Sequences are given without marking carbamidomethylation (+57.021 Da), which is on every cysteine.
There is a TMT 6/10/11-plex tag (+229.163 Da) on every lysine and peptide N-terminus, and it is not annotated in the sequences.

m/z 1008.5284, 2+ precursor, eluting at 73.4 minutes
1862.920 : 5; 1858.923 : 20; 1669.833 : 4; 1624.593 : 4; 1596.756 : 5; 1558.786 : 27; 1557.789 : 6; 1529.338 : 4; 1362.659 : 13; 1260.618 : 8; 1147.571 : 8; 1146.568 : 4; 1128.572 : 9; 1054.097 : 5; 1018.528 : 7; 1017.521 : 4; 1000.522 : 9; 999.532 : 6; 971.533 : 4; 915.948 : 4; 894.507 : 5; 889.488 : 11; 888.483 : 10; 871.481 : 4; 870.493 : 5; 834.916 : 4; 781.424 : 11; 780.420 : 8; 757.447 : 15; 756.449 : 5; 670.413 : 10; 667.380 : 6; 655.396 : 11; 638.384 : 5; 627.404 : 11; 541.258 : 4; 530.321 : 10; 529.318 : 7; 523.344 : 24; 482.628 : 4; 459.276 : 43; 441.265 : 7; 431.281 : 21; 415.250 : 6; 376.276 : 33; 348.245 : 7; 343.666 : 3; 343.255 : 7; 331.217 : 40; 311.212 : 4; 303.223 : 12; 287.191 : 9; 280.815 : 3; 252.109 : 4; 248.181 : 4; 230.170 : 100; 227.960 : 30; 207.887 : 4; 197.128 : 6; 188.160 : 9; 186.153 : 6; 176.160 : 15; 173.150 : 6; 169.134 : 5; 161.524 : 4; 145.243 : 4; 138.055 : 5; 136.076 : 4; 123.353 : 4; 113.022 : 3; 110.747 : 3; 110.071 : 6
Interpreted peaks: 376.276 y1 +K, 523.344 y2 +F, 670.413 y3 +F, 757.447 y4 +S, 888.483 y5 +M, 1017.521 y6 +E, 1146.568 y7 +E, 1260.618 y8 +N, 1557.789 y11 +PVT, 331.217 b1 +T, 459.276 b2 +Q, 655.396 b4 +PV, 756.449 b5 +T, 870.493 b6 +N, 999.532 b7 +E, 1128.572 b8 +E, 834.916 y12-NH3 2+, 441.265 b2-H2O, 303.223 a1, 431.281 a2, 627.404 a4, 971.533 a7, 541.258 internal-PVTNE, 230.170 cleaved tag
Candidates, best first:
#1 TQPVTNEEMSFFK - 0.99
Mods: only the fixed ones | Molecular formula: C85[13C]8H144N18[15N]2O27S | Measured neutral mass: 2015.042 Da

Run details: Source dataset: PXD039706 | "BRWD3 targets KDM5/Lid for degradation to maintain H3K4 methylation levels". The sample under study is from Drosophila melanogaster. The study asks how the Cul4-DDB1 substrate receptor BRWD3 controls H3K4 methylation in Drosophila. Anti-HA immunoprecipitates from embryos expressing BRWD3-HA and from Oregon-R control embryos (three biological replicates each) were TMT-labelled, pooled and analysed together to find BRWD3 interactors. Experimental condition: material: embryos; time: 18-24 h after egg laying; extract: anti-HA immunoprecipitation; mixed conditions: BRWD3-HA IP and Oregon-R control IP, 3 replicates each. Proteins were subjected to digestion with trypsin. Acquisition: HCD on Orbitrap Fusion.